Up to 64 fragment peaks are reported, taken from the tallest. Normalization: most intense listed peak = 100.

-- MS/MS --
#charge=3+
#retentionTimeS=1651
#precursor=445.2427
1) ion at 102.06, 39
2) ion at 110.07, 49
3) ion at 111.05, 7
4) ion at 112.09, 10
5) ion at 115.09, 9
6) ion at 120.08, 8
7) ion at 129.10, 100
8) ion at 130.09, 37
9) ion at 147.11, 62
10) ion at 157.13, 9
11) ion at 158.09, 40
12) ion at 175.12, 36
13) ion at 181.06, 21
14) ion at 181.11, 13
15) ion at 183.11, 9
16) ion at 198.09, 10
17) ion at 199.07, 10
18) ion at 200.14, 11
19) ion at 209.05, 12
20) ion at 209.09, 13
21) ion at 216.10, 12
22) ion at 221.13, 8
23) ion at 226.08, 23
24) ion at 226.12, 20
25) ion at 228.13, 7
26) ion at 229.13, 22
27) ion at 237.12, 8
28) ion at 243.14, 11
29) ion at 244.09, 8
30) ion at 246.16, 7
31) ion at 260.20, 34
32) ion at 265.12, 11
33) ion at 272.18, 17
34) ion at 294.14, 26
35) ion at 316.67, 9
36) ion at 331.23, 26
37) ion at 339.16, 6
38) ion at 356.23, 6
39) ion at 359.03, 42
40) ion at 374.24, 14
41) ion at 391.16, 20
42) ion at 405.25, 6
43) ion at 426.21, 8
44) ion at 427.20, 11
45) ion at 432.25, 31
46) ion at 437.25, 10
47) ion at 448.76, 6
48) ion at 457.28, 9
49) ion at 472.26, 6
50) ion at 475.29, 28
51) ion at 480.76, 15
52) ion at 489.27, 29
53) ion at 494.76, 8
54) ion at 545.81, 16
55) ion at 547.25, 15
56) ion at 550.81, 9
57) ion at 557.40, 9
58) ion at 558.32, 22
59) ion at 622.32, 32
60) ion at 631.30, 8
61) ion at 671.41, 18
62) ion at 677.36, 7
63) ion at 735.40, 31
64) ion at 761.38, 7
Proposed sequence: ENLNKLM(+15.99)TNLK [secure]
Theoretical neutral mass: 1332.7071 Da
Explained intensity: 48%
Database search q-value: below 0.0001
Observed mass: 1332.706 Da
Order taken from the database: E1-N2
Fragment ions: 147.11 is y1 | 260.20 is y2 | 374.24 is y3 | 475.29 is y4 | 622.32 is y5 | 735.40 is y6 | 432.25 is y7(2+) | 489.27 is y8(2+) | 545.81 is y9(2+) | 244.09 is b2 | 129.10 is y1-18 | 130.09 is y1-17 | 457.28 is y4-18 | 558.32 is y5-64 | 671.41 is y6-64 | 480.76 is y8-17(2+) | 226.08 is b2-18 | 339.16 is b3-18 | 102.06 is a1 | 216.10 is a2

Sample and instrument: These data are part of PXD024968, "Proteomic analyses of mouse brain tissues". Species sampled: Mus musculus. Proteolysis: trypsin. Instrument and fragmentation method: Q Exactive HF, HCD.